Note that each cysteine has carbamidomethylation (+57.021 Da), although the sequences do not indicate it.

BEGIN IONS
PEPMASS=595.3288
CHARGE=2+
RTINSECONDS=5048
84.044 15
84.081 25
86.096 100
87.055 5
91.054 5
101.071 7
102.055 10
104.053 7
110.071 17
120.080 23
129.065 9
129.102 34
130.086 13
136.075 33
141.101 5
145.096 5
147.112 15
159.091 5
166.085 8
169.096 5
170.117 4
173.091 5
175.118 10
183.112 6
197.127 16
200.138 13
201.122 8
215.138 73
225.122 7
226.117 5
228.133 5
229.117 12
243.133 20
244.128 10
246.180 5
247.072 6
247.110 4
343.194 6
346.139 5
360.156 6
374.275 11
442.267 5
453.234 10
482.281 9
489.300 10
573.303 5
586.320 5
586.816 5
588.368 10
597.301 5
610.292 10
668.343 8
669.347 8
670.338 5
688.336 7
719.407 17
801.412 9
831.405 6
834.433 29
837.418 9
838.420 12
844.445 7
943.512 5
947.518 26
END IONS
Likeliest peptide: EILDMVDKVK [very high, 99%]
Elemental formula: C52H92N12O17S
Theoretical neutral mass: 1188.6424 Da
Error: +0.5 ppm
Matched intensity: 63%
Bond coverage: 8 of 9
Measured neutral mass: 1188.643 Da
Assigned peaks: Imm-E-H2O at 84.044, Imm-K-NH3 at 84.081, Imm-L/I at 86.096, a1 at 102.055, Imm-M at 104.053, y1-H2O at 129.102, y1-NH3 at 130.086, y1 at 147.112, int(LD-CO) at 201.122, a2 at 215.138, b2-H2O at 225.122, int(LD) at 229.117, b2 at 243.133, int(DK) at 244.128, y2 at 246.180, int(DM) at 247.072, int(VDK) at 343.194, int(DMV) at 346.139, int(LDM) at 360.156, y3 at 374.275, int(VDKV) at 442.267, b4-H2O at 453.234, y4 at 489.300, parent-H2O++ at 586.320, parent-NH3++ at 586.816, y5 at 588.368, y6 at 719.407, y7 at 834.433, y8 at 947.518

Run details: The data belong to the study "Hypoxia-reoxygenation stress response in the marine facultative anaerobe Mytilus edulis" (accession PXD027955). The sample under study is from Mytilus edulis. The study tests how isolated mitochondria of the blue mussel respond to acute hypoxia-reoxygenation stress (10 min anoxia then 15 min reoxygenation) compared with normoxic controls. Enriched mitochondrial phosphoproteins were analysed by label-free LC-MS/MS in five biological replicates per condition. Recorded for this sample: material: digestive gland mitochondria; extract: phosphoprotein enrichment; treatment: hypoxia-reoxygenation (10 min anoxia, 15 min reoxygenation). Digest: trypsin. MS used: Q Exactive.